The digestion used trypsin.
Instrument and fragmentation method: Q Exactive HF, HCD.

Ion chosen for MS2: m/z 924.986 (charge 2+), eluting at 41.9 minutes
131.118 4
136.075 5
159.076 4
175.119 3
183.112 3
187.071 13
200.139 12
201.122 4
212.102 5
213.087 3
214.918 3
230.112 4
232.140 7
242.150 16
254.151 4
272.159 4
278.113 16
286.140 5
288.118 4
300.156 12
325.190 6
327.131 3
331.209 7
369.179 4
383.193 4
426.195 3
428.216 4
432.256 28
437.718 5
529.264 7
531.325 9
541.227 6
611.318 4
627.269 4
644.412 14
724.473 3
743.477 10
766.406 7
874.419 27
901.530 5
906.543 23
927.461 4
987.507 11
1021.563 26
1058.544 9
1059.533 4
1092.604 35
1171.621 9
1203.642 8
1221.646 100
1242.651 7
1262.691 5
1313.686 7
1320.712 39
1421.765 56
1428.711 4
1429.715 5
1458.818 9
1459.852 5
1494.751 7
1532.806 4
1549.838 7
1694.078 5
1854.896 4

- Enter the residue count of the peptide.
  Its length is 17 residues.

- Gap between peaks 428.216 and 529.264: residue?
  Observed 101.048, residue mass 101.048, matched to threonine (T).

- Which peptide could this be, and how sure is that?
  GEIQTVEADYVLVTVGR
Certainty: 0.99

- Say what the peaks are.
  - 136.075: imm(Y)
- 159.076: a2+
- 175.119: y1+
- 183.112: internal TV-H2O
- 187.071: b2+
- 201.122: internal TV
- 212.102: internal QT-H2O
- 230.112: internal QT
- 232.140: y2+
- 242.150: internal IQ
- 272.159: a3+
- 300.156: b3+
- 331.209: y3+
- 428.216: b4+
- 432.256: y4+
- 529.264: b5+
- 531.325: y5+
- 611.318: y11++
- 644.412: y6+
- 743.477: y7+
- 766.406: y14-H2O++
- 906.543: y8+
- 1021.563: y9+
- 1092.604: y10+
- 1203.642: y11-H2O+
- 1221.646: y11+
- 1320.712: y12+
- 1421.765: y13+
- 1532.806: y14-NH3+
- 1549.838: y14+

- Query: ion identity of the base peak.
  m/z 1221.646: y11+, the last 11 residues (EADYVLVTVGR), charge 1+.

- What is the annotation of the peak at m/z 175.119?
  That's y1+ at m/z 175.119, in other words the last residue (R), charge 1+.

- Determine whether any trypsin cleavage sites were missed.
  No missed sites.